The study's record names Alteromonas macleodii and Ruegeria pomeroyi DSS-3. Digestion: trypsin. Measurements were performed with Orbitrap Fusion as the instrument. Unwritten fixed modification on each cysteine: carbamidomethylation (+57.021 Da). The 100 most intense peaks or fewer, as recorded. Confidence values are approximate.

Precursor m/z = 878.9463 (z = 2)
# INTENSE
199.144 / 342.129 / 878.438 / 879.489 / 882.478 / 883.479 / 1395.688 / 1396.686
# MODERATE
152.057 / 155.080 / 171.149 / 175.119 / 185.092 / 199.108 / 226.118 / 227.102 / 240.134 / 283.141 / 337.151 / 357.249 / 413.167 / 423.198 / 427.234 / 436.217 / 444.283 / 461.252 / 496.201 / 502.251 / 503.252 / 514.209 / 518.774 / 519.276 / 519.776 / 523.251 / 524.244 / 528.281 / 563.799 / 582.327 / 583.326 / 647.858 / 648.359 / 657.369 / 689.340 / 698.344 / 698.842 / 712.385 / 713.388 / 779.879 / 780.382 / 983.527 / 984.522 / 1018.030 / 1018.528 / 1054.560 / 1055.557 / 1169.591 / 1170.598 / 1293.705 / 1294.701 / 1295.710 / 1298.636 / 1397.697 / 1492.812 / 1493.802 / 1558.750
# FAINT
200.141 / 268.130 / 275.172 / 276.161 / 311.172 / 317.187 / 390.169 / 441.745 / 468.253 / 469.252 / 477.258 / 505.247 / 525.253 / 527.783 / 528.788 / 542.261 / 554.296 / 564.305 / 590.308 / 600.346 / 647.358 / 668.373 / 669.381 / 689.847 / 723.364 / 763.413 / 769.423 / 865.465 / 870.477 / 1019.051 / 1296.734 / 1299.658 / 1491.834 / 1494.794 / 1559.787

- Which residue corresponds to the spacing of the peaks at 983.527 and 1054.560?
  The gap equals 71.033 and corresponds to alanine (A), which has a residue mass of 71.037.

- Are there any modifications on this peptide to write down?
  Negative.

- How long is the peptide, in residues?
  The peptide is 16 residues long.

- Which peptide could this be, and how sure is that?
  VVYPEDATPQGPVQTR
P(correct): 99%
Could also be: nothing close

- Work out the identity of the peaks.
  - 155.080: int GP
- 171.149: a2
- 175.119: y1
- 199.108: int TP
- 199.144: b2
- 226.118: int PQ
- 227.102: int PE
- 283.141: int PQG
- 342.129: int PED
- 390.169: int YPE
- 413.167: int PEDA
- 441.745: y8++
- 519.276: y10-NH3++
- 519.776: y10-NH3++ iso1
- 527.783: y10++
- 600.346: y5
- 657.369: y6
- 689.340: y13-H2O++
- 689.847: y13-H2O++ iso1
- 698.344: y13++
- 698.842: y13++ iso1
- 779.879: y14++
- 780.382: y14++ iso1
- 882.478: y8
- 883.479: y8 iso1
- 983.527: y9
- 984.522: y9 iso1
- 1054.560: y10
- 1055.557: y10 iso1
- 1169.591: y11
- 1170.598: y11 iso1
- 1298.636: y12
- 1395.688: y13
- 1396.686: y13 iso1
- 1397.697: y13 iso2
- 1558.750: y14